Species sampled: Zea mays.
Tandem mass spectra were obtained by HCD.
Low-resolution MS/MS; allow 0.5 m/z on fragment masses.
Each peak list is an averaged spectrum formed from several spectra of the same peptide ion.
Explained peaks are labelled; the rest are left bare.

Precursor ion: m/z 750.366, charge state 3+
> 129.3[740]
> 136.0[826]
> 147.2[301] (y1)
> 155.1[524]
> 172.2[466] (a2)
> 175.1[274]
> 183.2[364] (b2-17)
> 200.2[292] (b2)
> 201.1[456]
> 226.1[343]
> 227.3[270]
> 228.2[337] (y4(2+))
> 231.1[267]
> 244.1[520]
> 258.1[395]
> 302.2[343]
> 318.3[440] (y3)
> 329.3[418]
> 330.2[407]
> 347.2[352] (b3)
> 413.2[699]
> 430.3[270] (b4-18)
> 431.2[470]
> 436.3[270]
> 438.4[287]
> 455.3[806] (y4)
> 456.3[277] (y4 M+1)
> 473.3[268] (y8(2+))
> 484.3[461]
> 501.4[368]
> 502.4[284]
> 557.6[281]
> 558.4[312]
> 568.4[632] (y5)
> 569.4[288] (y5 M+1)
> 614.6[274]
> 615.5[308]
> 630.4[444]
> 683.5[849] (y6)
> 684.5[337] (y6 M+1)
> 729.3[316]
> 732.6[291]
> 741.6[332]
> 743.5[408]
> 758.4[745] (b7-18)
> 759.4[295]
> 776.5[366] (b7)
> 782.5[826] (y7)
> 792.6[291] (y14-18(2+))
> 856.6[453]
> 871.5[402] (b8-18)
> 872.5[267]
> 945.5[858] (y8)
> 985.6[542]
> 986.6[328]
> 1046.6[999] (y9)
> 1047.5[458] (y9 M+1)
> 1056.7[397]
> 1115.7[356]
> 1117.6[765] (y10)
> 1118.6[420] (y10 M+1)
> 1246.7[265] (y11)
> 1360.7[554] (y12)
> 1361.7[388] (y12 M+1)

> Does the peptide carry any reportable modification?
No modification to report.

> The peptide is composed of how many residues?
20 amino acid residues.

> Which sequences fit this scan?
QAFTAEQINEATYVDIHGNK, 99%

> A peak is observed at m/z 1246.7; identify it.
Peak at m/z 1246.7, assigned y11: the last 11 residues (EATYVDIHGNK), charge 1+.

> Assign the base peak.
m/z 1046.6 is labelled y9, which refers to the last 9 residues (TYVDIHGNK), charge 1+.

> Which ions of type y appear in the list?
y1, y3, y4, y5, y6, y7, y8, y9, y10, y11 and y12.